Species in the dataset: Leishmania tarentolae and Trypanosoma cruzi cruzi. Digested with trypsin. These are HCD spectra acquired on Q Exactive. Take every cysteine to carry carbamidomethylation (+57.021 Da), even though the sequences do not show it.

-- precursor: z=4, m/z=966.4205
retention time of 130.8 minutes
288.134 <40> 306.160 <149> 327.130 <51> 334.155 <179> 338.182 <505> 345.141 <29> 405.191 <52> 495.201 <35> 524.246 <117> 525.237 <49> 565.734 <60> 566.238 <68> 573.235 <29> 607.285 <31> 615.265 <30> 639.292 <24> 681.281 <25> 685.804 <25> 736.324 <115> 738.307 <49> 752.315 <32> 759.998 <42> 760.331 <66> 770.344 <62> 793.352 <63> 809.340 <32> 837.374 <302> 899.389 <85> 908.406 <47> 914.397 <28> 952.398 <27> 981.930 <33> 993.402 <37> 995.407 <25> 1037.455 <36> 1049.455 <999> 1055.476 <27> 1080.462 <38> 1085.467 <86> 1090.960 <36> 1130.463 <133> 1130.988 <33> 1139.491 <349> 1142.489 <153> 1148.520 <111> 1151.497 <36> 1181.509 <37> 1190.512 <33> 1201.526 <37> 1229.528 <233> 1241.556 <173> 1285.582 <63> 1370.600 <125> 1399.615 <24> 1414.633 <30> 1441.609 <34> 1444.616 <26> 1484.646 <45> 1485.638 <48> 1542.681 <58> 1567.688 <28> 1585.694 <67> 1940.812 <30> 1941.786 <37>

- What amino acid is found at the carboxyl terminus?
  Arginine (R).

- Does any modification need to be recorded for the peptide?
  No, none to report.

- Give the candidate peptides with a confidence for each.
  FWAPHMEWGVENTPSMEQYQEHVPDTPDADYR, secure

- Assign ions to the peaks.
  338.182 y2, 524.246 y4, 736.324 y6, 837.374 y7, 952.398 y8, 1049.455 y9, 525.237 y9++, 1148.520 y10, 1285.582 y11, 1414.633 y12, 1542.681 y13, 981.930 y16++, 1090.960 y18++, 1139.491 y19++, 759.998 y19+++, 334.155 b2, 405.191 b3, 770.344 b6, 899.389 b7, 1085.467 b8, 1142.489 b9, 1241.556 b10, 1370.600 b11, 685.804 b11++, 1484.646 b12, 1585.694 b13, 793.352 b13++, 908.406 y15-H2O++, 1130.988 y19-NH3++, 1181.509 y20-NH3++, 1567.688 b13-H2O, 306.160 a2, 327.130 int(ENT-H2O), 345.141 int(ENT), 495.201 int(PHME), 573.235 int(PSMEQ), 681.281 int(PHMEW), 738.307 int(PHMEWG), 760.331 y19+++ M+1, 1485.638 b12 M+1